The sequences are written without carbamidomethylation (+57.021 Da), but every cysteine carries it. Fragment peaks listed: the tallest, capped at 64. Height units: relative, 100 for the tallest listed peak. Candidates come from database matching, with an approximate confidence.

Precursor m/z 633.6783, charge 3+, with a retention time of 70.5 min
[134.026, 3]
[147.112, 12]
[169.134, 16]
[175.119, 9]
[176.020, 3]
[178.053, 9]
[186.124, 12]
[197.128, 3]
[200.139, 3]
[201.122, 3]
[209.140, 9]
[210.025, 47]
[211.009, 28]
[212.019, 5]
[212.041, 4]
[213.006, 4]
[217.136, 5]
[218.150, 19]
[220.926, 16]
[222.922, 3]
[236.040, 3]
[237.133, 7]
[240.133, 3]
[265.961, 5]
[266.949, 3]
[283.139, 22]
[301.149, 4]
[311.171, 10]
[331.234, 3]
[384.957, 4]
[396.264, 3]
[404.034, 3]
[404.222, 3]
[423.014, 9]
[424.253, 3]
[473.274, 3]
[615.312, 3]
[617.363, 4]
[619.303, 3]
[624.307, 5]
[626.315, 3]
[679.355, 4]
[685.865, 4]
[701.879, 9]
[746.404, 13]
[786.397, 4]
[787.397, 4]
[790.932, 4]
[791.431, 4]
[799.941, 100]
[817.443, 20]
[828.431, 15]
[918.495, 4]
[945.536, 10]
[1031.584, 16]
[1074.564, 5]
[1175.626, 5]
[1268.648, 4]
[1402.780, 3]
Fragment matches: y1 +K at 147.11; y2 +A at 218.15; y3 +I at 331.23; y6 +SQA at 617.36; y7 +E at 746.40; y8 +A at 817.44; y9 +K at 945.54; y9++ at 473.27; y11 +TE at 1175.63; y13++ +NL at 701.88; y15++ +PV at 799.94; b3 +DGK at 301.15; y2-H2O at 200.14; y2-NH3 at 201.12; y15-H2O++ at 790.93; y15-NH3++ at 791.43; b3-H2O at 283.14; b5-H2O++ at 240.13; b8-H2O++ at 404.22; internal-PV-CO at 169.13; internal-GK at 186.12; internal-PV at 197.13; internal-PVN at 311.17; internal-PVNL at 424.25
Peptide call: DGKPVNLTEKAESQAIAK [secure]
PTMs: none
Theoretical neutral mass: 1898.0109 Da
Precursor mass error: +1.1 ppm
Bonds covered: 10 of 17
From protein: Thiol:disulfide interchange protein (dsbC, G3XD17)
Organism: Pseudomonas aeruginosa

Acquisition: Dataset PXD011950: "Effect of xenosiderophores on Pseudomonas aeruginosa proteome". The sample was prepared from Pseudomonas aeruginosa PAO1. Experimental condition: strain: PAO1; material: cell lysate; medium: iron-starvation medium. The digesting enzyme was trypsin. Source instrument: Q Exactive.